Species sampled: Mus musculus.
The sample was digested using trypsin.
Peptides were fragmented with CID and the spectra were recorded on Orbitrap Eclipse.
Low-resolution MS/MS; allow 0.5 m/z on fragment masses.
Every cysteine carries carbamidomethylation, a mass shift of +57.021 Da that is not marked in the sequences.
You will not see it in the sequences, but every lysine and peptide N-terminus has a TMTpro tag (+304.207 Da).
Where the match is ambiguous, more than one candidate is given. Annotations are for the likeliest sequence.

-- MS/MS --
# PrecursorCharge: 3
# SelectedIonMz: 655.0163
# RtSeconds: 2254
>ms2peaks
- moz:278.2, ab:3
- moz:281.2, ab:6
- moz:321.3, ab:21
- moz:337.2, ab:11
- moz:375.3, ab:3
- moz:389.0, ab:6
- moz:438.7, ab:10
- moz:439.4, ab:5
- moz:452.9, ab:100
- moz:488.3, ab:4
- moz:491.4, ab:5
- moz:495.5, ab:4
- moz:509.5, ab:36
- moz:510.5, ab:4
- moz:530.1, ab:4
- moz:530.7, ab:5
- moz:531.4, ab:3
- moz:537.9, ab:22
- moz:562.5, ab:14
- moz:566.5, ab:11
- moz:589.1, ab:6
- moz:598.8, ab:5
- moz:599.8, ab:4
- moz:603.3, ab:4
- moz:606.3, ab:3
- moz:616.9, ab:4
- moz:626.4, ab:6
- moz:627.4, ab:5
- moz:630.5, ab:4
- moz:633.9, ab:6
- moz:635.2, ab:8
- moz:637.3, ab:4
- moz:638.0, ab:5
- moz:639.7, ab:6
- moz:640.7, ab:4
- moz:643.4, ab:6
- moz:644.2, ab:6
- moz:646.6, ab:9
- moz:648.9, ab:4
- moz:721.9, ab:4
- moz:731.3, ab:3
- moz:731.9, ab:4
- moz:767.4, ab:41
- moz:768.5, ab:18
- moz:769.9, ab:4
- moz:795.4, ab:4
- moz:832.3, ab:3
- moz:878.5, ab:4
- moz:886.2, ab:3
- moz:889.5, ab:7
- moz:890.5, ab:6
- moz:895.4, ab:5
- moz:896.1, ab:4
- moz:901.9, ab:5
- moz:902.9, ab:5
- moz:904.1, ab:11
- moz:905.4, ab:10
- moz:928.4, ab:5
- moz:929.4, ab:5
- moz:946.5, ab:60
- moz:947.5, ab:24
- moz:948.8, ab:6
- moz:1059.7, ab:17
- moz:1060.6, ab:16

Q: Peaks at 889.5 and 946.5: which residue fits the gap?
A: For a gap of 57.0, the match is glycine (G), with residue mass 57.0.

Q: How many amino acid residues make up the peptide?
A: 15 residues.

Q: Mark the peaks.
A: 889.5 = y8 | 946.5 = y9 | 1059.7 = y10 | 491.4 = b2 | 767.4 = b4 | 452.9 = b5(2+) | 509.5 = b6(2+) | 537.9 = b7(2+) | 566.5 = b8(2+) | 616.9 = b9(2+) | 795.4 = b12(2+) | 646.6 = y12-18(2+) | 626.4 = a3 | 768.5 = b4 13C | 947.5 = y9 13C

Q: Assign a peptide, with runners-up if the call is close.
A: EGYLHIGGTTQQAQR (99%)

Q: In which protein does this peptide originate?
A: Carboxylesterase 1F (Ces1f, Q91WU0), residues 522 to 536.

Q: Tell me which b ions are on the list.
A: b2, b4, b5, b6, b7, b8, b9 and b12.

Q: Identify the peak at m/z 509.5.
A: At m/z 509.5: b6(2+), corresponding to the first 6 residues (EGYLHI), charge 2+.

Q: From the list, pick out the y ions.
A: y8, y9 and y10.